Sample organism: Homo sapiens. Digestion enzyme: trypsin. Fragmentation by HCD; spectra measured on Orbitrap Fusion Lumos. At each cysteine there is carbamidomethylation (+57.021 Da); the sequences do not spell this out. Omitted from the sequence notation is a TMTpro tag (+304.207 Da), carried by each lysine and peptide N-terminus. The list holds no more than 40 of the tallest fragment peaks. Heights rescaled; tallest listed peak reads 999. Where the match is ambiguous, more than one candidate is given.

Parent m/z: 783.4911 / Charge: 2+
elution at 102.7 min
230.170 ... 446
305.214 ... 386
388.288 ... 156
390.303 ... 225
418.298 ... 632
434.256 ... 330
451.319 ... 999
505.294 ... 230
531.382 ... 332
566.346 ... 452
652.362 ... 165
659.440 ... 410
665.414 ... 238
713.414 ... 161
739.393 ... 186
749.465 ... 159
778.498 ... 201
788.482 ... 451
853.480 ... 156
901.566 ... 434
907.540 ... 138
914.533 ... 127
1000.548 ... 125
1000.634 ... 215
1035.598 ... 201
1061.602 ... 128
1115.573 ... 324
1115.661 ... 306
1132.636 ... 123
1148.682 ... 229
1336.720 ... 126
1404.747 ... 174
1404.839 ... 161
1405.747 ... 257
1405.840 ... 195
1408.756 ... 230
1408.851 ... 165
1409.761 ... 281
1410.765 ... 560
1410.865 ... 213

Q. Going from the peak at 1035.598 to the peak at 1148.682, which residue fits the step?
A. Taking the difference yields 113.084, in agreement with leucine or isoleucine (L/I), residue mass 113.084.

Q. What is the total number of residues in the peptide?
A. 8 residues.

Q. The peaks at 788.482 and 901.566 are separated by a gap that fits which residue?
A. A difference of 113.084 is observed; it matches leucine or isoleucine (L/I), residue mass 113.084.

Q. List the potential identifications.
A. LIQEIVDK
P(correct): 99%

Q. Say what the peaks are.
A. 305.214 = whole tag | 390.303 = a1 | 418.298 = b1 | 451.319 = y1 | 531.382 = b2 | 566.346 = y2 | 659.440 = b3 | 665.414 = y3 | 778.498 = y4 | 788.482 = b4 | 901.566 = b5 | 907.540 = y5 | 1000.634 = b6 | 1035.598 = y6 | 1115.661 = b7 | 1148.682 = y7

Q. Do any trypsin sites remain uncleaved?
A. There are none.

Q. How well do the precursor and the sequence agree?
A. The computed m/z is 783.4915; the error is therefore -0.6 ppm.

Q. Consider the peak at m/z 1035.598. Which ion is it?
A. At m/z 1035.598: y6, corresponding to the last 6 residues (QEIVDK), charge 1+.

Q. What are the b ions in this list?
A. b1, b2, b3, b4, b5, b6 and b7.